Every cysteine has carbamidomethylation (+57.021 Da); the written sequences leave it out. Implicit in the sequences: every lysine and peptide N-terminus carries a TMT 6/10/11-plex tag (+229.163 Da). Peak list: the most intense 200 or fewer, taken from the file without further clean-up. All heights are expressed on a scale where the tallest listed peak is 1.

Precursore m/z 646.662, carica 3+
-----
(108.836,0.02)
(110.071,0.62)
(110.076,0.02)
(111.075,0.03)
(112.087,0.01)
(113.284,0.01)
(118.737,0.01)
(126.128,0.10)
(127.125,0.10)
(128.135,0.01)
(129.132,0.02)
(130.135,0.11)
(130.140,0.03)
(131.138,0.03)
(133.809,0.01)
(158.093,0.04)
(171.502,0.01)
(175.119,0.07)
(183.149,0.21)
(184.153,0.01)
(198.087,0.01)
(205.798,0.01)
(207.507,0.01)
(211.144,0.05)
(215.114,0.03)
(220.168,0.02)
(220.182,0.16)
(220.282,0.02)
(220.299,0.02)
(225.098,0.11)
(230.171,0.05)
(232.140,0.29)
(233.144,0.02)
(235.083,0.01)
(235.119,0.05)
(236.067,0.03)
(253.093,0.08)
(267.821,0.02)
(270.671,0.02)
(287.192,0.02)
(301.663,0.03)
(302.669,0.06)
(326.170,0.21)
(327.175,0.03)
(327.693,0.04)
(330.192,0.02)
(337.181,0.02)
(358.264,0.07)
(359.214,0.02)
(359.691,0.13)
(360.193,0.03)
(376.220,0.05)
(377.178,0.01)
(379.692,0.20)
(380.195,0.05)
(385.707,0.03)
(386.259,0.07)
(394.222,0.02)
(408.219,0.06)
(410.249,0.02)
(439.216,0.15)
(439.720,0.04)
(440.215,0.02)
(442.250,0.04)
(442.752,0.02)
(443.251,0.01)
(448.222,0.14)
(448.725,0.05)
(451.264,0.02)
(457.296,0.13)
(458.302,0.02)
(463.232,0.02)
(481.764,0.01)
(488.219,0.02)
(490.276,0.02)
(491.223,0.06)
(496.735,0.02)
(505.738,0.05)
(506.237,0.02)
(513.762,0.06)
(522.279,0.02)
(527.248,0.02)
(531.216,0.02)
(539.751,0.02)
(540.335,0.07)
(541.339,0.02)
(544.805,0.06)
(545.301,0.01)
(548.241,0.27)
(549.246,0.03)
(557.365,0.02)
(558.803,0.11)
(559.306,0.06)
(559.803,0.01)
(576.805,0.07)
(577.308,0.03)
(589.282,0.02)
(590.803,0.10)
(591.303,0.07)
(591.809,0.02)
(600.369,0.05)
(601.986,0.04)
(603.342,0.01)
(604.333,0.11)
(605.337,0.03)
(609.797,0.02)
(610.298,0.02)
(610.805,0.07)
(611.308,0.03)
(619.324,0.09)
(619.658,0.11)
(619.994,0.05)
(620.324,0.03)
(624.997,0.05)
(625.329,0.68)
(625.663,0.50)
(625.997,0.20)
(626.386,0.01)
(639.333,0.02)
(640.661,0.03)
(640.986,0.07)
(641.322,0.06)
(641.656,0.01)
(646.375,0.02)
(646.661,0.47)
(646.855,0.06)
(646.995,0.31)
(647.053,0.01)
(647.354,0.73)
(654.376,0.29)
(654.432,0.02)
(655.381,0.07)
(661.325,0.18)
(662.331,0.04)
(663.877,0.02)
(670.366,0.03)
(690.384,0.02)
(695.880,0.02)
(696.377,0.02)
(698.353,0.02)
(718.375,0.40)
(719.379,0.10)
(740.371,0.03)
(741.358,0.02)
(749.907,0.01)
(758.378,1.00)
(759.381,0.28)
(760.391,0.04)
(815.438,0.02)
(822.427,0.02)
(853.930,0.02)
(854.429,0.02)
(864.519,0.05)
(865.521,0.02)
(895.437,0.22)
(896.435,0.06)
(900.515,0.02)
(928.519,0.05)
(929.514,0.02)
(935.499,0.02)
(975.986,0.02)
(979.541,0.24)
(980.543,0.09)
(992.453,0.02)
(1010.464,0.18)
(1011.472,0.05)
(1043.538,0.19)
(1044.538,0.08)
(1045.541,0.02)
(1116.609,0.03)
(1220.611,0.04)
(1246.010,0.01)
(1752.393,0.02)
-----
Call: no reliable match
Measured neutral mass: 1936.964 Da

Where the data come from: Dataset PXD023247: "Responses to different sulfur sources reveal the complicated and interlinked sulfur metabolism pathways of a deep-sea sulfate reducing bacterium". The origin of the sample is Oceanidesulfovibrio marinus. Sample conditions: run type: fraction series; strain: CS1; material: cells. The protease here was trypsin. Instrument and fragmentation method: Q Exactive Plus, HCD.